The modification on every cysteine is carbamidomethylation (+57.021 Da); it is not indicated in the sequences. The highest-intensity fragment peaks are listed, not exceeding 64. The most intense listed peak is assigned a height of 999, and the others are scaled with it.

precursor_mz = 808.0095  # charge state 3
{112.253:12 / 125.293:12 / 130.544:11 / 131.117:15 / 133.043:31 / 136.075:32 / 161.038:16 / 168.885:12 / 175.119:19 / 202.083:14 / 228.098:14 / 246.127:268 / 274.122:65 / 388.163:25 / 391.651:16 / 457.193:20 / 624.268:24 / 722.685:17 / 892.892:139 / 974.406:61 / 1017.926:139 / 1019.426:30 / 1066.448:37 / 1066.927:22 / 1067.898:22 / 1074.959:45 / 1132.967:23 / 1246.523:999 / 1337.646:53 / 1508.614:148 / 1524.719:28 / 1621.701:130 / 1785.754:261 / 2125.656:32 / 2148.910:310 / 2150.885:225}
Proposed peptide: CLNSYYIFDPNGRDENCER
Probability correct: 90%
Other possibilities: none found
Formula: C101H148N30O36S2; Theoretical neutral mass: 2421.0114 Da; Precursor error: -1.9 ppm; Explained intensity: 75%; Bonds covered: 8 of 18; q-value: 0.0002; Taxon: Drosophila melanogaster
Fragment assignments: 133.043 a(1)+, 136.075 immonium Y, 175.119 y(1)+, 202.083 int NS, 246.127 a(2)+, 274.122 b(2)+, 388.163 b(3)+, 457.193 b(4)-H2O+, 892.892 y(14)++, 974.406 y(15)++, 1017.926 y(16)++, 1066.448 y(17)-NH3++, 1074.959 y(17)++, 1246.523 y(10)+, 1508.614 y(12)+, 1621.701 y(13)+, 2148.910 y(17)+

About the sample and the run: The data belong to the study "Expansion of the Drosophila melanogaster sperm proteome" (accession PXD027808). Organism: Drosophila melanogaster. The sample: strain: w1118; material: sperm from seminal vesicles; time: 7 days old; medium: cornmeal medium. Proteins were subjected to digestion with trypsin. Source instrument: Q Exactive.